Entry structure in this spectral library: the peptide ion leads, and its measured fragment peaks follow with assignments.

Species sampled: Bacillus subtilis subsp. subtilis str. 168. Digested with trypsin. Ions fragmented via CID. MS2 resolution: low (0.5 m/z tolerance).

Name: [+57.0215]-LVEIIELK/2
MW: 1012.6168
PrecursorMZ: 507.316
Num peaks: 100
183.22 2
197.22 4
211.20 1
225.16 1
242.17 29 a2+ or y2-H2O+
260.18 6 y2+
268.17 3
270.15 19 b2+
279.18 1
283.32 2
309.14 8
333.22 2
337.23 4
339.27 5
367.29 5
368.31 1
371.25 4
389.28 4 y3+
399.26 9 b3+
409.61 1
424.30 3
425.38 3
427.31 2
430.00 2
442.34 6
443.54 2
448.44 2
454.84 7
461.63 1
466.29 3
471.39 1
477.71 1
479.43 2
481.27 2
483.08 1
484.81 11
486.24 2
487.47 4
488.56 2
489.28 3
490.29 2
491.64 4
492.50 2
494.11 3
495.05 4
495.87 2
497.07 3
498.00 9
498.85 2
500.68 6
512.38 2
515.35 1
543.49 1
547.33 4
552.57 3
565.42 3
566.43 1
571.45 2
572.77 2
586.43 3
589.34 4
608.17 5
609.00 5
615.52 10 y5+
617.19 1
625.54 4 b5+
627.58 2
642.20 3
643.18 1
646.42 16
647.42 4
651.25 2
652.20 2
658.37 1
659.52 10
660.54 3
663.86 2
664.74 3
666.48 2
672.60 8
673.63 3
674.53 2
676.40 12
677.38 4
678.63 1
681.30 19
682.09 14
682.95 1
686.44 2
695.71 2
726.46 3
730.23 1
738.15 2
744.53 100 y6+
745.49 2 y6+ iso1
754.47 5 b6+
802.56 7
803.54 3
843.62 10 y7+
867.65 1
How sure: fairly high

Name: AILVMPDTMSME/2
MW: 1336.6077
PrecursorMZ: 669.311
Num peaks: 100
261.09 8 y2-H2O+
298.13 8 b3+
397.21 27 b4+
409.30 9
410.27 8
419.25 8
424.22 20
429.18 9
463.08 9
500.35 12 a5+
506.29 8
513.32 8
518.31 8
519.31 11
523.39 12
528.29 39 b5+
538.38 8
550.21 9
556.35 8
561.39 9
569.48 9
570.47 15
575.53 13
578.30 25
582.01 7
583.80 9
584.42 10
591.48 13
593.47 9
594.90 7
596.32 10
598.04 12
599.03 8
600.23 9
604.15 8
605.48 18
612.62 8
615.03 13
619.42 10
620.27 10
624.22 9
625.37 16 b6+
627.85 9
632.02 9
633.35 12
634.20 12
635.95 8
638.90 8
641.35 14
645.39 8
647.45 18
648.46 24
649.21 25
650.17 15
651.25 55
652.14 22
654.34 30
656.82 20
657.48 29
660.16 49 prec-H2O++
684.80 8
688.60 9
693.12 11
748.58 11
759.35 19
760.36 10
762.27 19
763.22 9
765.94 14
767.10 8
767.94 9
775.24 22
775.98 11
777.51 19
778.43 19
792.32 8 y7-H2O+
801.90 9
809.15 12
810.31 100 y7+
829.07 9
832.19 17
833.26 9
841.41 8 b8+
859.71 14
873.62 9
874.56 9
880.57 8
888.91 10
889.81 12
892.88 7
893.71 8
895.70 9
896.72 17
907.42 8
909.37 8
941.40 40 y8+
972.50 10 b9+
1041.67 9
1059.64 12
1190.42 10
How sure: high

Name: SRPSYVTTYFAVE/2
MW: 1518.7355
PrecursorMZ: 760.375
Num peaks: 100
276.12 12
304.08 12
310.17 5
318.03 5
447.25 13 y4-H2O+
449.24 6
451.28 19
457.22 28
465.17 8 y4+
473.28 6
482.30 6
542.38 4
548.26 6
555.57 6
557.38 5
558.35 5
577.30 9
581.49 6
586.12 6
592.89 9
594.36 5
601.90 12 b10++
604.31 7
613.33 7
614.55 6
615.64 5
619.41 17
623.39 10
628.33 36 y5+
636.36 14
637.34 77 b11++
640.46 8
642.38 7
644.71 5
647.35 6
653.17 11
664.17 5
665.26 5
668.93 11
671.35 5
672.66 8
673.73 5
676.50 6
677.81 86
681.40 5
683.45 7
684.51 8
686.85 100 b12++
690.40 18 b6+
695.09 7
697.80 6
706.66 5
711.36 5 y6-H2O+
715.59 7
716.56 5
723.44 6
724.35 9
725.25 11
727.62 5
728.39 17
729.17 8
732.68 5
735.58 10
737.60 7
738.60 5
742.26 34
743.19 23
748.42 19
749.48 5
751.18 43 prec-H2O++
751.97 6
791.46 12 b7+
807.42 6
830.45 7 y7+
838.47 6
861.61 6
862.58 10
867.46 6
878.40 9
892.45 8 b8+
926.52 6
933.56 8
949.60 6
960.68 5
962.53 8
980.49 9
1026.29 6
1047.64 7
1055.53 24 b9+
1063.53 6
1116.54 7
1160.61 7
1202.61 18 b10+
1205.72 8
1206.65 5
1273.69 43 b11+
1276.68 7 y11+
1302.73 5
1304.85 5
1372.75 5 b12+
How sure: high